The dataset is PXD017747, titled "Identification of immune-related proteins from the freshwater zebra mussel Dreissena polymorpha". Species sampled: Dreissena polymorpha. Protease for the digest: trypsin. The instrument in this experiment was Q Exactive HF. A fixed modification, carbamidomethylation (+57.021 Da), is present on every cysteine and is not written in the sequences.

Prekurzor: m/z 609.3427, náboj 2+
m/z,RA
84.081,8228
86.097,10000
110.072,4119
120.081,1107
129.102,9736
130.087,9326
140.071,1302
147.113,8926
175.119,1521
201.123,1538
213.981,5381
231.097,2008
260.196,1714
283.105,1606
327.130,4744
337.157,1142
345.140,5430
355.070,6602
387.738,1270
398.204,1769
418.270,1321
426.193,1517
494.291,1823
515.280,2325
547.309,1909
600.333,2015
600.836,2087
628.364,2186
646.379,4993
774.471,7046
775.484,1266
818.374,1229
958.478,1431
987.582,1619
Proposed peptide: ETNVKVESAIK
P(correct): 50%
Lower-ranked matches: ETNVKVESALK (50%)
Precursor neutral mass: 1216.671 Da
Annotation (top candidate): 84.08 = imm(K-NH3) | 86.10 = imm(L/I) | 129.10 = y1-H2O | 130.09 = y1-NH3 | 147.11 = y1 | 231.10 = b2 | 260.20 = y2 | 327.13 = b3-H2O | 345.14 = b3 | 387.74 = y7++ | 418.27 = y4 | 426.19 = b4-H2O | 494.29 = y9++ | 547.31 = y5 | 600.33 = p-H2O++ | 600.84 = p-H2O++ isotope | 628.36 = y6-H2O | 646.38 = y6 | 774.47 = y7 | 958.48 = b9 | 987.58 = y9